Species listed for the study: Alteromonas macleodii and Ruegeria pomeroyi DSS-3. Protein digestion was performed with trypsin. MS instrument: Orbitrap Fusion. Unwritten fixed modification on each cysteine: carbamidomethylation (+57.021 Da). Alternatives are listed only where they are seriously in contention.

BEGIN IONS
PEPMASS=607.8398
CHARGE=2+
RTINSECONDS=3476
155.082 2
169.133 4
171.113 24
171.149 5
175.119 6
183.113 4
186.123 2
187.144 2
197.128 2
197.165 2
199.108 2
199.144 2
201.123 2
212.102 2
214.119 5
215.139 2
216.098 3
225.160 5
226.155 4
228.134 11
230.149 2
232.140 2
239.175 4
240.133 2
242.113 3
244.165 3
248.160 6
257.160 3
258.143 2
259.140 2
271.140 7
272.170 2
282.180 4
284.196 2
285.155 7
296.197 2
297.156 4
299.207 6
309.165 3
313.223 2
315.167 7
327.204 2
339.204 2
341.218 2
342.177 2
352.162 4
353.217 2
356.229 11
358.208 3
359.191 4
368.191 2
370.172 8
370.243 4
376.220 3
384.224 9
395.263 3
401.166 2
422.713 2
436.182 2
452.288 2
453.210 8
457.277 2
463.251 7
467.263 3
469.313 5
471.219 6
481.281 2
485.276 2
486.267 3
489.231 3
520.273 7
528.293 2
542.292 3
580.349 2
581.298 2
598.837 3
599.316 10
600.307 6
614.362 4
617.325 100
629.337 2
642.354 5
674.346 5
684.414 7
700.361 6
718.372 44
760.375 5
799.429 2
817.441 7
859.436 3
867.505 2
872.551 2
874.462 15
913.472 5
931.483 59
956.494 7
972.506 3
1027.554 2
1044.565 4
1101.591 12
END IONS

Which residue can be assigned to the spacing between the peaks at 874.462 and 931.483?
The observed gap, 57.021, agrees with the residue mass of glycine (G), 57.021.

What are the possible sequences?
IGIGGVTPGSQTK
How sure: 99%

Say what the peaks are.
- y2, 248.160
- y3, 376.220
- y4, 463.251
- y5, 520.273
- y6, 617.325
- y6++, 309.165
- y7, 718.372
- y8, 817.441
- y9, 874.462
- y10, 931.483
- y11, 1044.565
- y12, 1101.591
- b2, 171.113
- b3, 284.196
- b4, 341.218
- y2-H2O, 230.149
- y3-H2O, 358.208
- y3-NH3, 359.191
- y7-H2O, 700.361
- y8-H2O, 799.429
- y10-H2O, 913.472
- y12-H2O++, 542.292
- b7-H2O, 580.349
- a4, 313.223
- parent-H2O++, 598.837
- int(PG), 155.082
- int(VT-H2O), 183.113
- int(TP), 199.108
- int(VT), 201.123
- int(GGV), 214.119
- int(SQ), 216.098
- int(GIG), 228.134
- int(GVT-H2O), 240.133
- int(PGS), 242.113
- int(GVT), 258.143
- int(GIGG), 285.155
- int(GGVT), 315.167
- int(IGGV), 327.204
- int(PGSQ), 370.172
- int(PGSQT), 471.219

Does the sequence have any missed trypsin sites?
No, none.

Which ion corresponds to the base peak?
The signal at m/z 617.325 is annotated y6: the last 6 residues (PGSQTK), charge 1+.

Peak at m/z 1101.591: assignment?
The identity of the m/z 1101.591 peak is y12: the last 12 residues (GIGGVTPGSQTK), charge 1+.

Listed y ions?
y2, y3, y4, y5, y6, y7, y8, y9, y10, y11 and y12.